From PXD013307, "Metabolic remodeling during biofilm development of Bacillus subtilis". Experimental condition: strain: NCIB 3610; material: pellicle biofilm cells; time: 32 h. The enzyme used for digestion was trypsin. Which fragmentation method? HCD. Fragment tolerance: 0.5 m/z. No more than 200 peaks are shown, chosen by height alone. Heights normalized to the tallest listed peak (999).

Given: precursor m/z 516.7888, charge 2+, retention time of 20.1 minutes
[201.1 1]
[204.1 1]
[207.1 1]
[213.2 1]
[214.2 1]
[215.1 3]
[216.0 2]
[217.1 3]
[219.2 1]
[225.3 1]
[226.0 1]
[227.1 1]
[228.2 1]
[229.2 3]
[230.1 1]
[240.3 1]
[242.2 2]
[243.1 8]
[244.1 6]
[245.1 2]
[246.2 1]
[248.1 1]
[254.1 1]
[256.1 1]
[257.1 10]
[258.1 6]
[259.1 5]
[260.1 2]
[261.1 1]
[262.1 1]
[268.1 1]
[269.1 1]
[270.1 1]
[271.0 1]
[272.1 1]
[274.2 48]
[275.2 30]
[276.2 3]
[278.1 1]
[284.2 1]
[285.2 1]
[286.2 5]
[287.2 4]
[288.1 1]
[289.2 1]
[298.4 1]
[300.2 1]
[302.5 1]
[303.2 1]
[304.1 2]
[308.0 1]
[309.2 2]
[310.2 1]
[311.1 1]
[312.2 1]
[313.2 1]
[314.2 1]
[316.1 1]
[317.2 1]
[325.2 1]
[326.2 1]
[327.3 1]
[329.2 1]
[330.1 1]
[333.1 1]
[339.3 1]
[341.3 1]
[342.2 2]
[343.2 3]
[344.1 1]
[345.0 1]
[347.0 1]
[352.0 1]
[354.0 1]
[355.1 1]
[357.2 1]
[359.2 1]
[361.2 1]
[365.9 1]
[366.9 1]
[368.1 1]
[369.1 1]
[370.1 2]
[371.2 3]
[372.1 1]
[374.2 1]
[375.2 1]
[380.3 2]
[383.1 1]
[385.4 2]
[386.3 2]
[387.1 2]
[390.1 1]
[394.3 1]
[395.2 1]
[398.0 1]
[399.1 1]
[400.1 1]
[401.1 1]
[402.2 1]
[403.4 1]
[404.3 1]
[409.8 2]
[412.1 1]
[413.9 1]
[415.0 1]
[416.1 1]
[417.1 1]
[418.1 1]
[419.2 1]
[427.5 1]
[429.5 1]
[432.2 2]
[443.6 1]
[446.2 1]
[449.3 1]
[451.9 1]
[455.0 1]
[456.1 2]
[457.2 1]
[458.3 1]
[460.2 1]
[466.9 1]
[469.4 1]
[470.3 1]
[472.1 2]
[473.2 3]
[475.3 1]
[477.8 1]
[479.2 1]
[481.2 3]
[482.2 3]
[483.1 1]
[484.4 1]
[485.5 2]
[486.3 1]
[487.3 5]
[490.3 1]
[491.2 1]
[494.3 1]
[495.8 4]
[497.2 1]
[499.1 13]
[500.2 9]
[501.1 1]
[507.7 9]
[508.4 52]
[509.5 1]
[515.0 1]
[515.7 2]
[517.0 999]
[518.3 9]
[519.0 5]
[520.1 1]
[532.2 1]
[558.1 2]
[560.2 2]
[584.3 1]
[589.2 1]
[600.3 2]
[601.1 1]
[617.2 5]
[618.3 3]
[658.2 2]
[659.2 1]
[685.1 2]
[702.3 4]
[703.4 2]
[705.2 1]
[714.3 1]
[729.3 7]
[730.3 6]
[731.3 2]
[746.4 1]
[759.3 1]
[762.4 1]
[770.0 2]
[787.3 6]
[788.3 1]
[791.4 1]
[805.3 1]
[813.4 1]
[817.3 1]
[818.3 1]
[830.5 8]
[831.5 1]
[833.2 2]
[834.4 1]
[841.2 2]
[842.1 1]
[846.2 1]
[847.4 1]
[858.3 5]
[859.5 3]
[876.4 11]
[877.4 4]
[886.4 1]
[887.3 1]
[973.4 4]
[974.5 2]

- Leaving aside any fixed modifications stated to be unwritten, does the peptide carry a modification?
  No, nothing to report.

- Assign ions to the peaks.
  876.4 y9
507.7 prec-H2O^2
729.3 y8
787.3 b8
617.2 b6
858.3 b9
877.4 y9 isotope
473.2 y5
859.5 b9 isotope
304.1 b2
560.2 b5
416.1 y4
788.3 b8 isotope

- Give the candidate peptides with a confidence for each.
  RFAGQGLGAR 99%

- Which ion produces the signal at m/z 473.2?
  The ion y5 accounts for m/z 473.2: the last 5 residues (GLGAR), charge 1+.

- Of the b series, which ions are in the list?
  b2, b5, b6, b8 and b9.

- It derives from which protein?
  Uncharacterized N-acetyltransferase YesJ (yesJ, O31513), residues 114 to 123.